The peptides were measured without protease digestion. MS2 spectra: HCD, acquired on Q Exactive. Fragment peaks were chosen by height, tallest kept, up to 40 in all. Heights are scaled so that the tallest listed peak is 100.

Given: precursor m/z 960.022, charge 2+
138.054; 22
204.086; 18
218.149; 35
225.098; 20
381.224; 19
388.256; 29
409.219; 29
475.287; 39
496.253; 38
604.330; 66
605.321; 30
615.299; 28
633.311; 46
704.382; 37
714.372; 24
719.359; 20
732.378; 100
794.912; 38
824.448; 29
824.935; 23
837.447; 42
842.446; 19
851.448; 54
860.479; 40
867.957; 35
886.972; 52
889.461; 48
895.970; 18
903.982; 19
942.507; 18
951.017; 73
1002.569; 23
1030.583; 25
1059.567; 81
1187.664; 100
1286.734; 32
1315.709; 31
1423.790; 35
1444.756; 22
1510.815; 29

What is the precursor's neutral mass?
1918.029 Da [(m/z − 1.00728) × 2].

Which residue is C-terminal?
Lysine, symbol K.

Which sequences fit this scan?
IASHSHVKGLGLDESGLAK, almost certain

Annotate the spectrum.
y2 (218.149); internal SH (225.098); a4 (381.224); y4 (388.256); b4 (409.219); y5 (475.287); b5 (496.253); y6 (604.330); b6-H2O (615.299); b6 (633.311); a7 (704.382); b7-H2O (714.372); y7 (719.359); b7 (732.378); b16²⁺ (794.912); y16²⁺ (824.448); b17-H2O²⁺ (842.446); b17²⁺ (851.448); b8 (860.479); y17²⁺ (867.957); b18²⁺ (886.972); y9 (889.461); precursor-H2O²⁺ (951.017); b10 (1030.583); y11 (1059.567); y12 (1187.664); y13 (1286.734); b13 (1315.709); y14 (1423.790); b14 (1444.756); y15 (1510.815)